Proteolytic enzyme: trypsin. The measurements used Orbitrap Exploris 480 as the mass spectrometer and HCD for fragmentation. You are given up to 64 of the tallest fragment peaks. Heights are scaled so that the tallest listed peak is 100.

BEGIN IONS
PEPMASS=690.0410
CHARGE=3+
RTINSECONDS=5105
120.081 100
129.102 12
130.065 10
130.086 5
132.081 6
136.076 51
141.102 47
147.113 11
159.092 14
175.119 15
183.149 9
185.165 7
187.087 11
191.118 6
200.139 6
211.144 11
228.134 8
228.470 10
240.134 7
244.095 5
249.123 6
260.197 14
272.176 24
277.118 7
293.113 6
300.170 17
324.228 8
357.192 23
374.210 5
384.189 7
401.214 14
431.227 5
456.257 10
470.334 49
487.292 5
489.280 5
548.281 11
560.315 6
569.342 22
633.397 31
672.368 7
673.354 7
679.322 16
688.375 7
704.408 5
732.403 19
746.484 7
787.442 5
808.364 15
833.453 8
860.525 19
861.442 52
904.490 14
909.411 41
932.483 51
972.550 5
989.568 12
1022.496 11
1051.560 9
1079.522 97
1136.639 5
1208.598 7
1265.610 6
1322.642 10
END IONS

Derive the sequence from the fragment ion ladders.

Precursor neutral mass is 2067.101 Da (m/z 690.0410, charge state 3+).

y-ion series, C-terminus onward, starting at 19.018 (water plus a proton):
y1 147.113: +128.095 = K
y2 260.197: +113.084 = L/I
y4 470.334: +210.137 = a gap, perhaps L/I + P
y5 633.397: +163.063 = Y
y6 746.484: +113.087 = L/I
y7 860.525: +114.041 = N
y8 989.568: +129.043 = E
y9 1136.639: +147.071 = F
Last y ion to whole peptide (MH+): 931.47 = a gap (residues unknown)

The b series goes from the N-terminus, and its starting value is a proton (1.007):
b? 456.257: +455.250 = a gap (residues unknown)
b? 569.342: +113.085 = L/I
b? 732.403: +163.061 = Y
b? 861.442: +129.039 = E
b? 932.483: +71.041 = A
b? 1208.598: +276.115 = a gap, perhaps E + F
b? 1322.642: +114.044 = N

Result: <455.250>LYEAFENLY<210.137>LK, incomplete where a mass is shown. I and L are not distinguished.

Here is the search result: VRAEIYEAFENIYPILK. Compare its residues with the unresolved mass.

Gap 455.250 -> VRAE (455.249)
Gap 210.137 -> PI (210.137)
Peptide mass: 2067.104 Da (calculated).

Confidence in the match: 99%
Fragment matches: 120.081 b2-NH3 2+, 129.102 y1-H2O, 130.086 y1-NH3, 136.076 immonium Y, 147.113 y1, 183.149 internal-PI-CO, 200.139 internal-NI-CO, 211.144 internal-PI, 228.134 internal-NI, 244.095 internal-EN, 249.123 internal-FE-CO, 260.197 y2, 277.118 internal-FE, 293.113 internal-YE, 324.228 internal-PIL, 374.210 internal-IYP, 431.227 b7 2+, 456.257 b4, 470.334 y4, 487.292 internal-IYPI, 560.315 y9-NH3 2+, 569.342 b5, 633.397 y5, 704.408 a6, 732.403 b6, 746.484 y6, 833.453 a7, 860.525 y7, 861.442 b7, 904.490 a8, 932.483 b8, 972.550 y8-NH3, 989.568 y8, 1136.639 y9, 1208.598 b10, 1322.642 b11
Another precursor seems to contribute: LWGLTEMFPER (2+, m/z 689.84): 175.119 y1, 300.170 b2, 357.192 b3, 401.214 y3, 548.281 y4, 679.322 y5, 808.364 y6, 909.411 y7, 1022.496 y8, 1079.522 y9